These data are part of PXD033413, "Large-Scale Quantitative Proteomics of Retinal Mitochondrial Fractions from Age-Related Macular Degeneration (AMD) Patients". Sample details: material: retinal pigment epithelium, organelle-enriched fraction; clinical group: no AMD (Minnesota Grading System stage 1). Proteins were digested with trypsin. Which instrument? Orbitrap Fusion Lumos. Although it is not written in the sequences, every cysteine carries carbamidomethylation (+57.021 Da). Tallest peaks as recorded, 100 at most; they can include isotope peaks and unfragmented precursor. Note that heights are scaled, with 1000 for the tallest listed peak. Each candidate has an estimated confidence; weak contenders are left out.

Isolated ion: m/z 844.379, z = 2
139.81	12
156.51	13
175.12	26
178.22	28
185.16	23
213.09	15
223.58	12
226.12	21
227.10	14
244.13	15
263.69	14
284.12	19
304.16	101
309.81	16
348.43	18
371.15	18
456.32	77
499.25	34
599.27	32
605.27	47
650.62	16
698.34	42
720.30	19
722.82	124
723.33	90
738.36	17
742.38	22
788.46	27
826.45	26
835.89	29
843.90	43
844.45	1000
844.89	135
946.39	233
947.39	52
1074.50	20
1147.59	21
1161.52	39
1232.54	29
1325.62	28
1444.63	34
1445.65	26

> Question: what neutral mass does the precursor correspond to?
Evaluating 2 × (m/z − 1.00728) gives 1686.743 Da.

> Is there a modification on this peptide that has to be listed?
No, none to report.

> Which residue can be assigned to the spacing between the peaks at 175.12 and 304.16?
gap=129.04; residue=glutamate (E); residue mass=129.04

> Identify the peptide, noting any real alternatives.
KDPDASKPEDWDER (99%)

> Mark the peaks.
y1 = 175.12, int DP = 213.09, b2-18 = 226.12, b2-17 = 227.10, b2 = 244.13, int PDA = 284.12, y2 = 304.16, int PDAS = 371.15, int PDASK = 499.25, y4 = 605.27, y5 = 720.30, y12^2+ = 722.82, y12^2+ iso1 = 723.33, b7 = 742.38, y7 = 946.39, y7 iso1 = 947.39, y8 = 1074.50, y9 = 1161.52, y10 = 1232.54, y12 = 1444.63

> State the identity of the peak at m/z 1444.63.
m/z 1444.63 is assigned as y12, that is, the last 12 residues (PDASKPEDWDER), charge 1+.

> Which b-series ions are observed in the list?
b2 and b7.

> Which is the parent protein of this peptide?
Calreticulin (CALR, P27797), residues 209 to 222.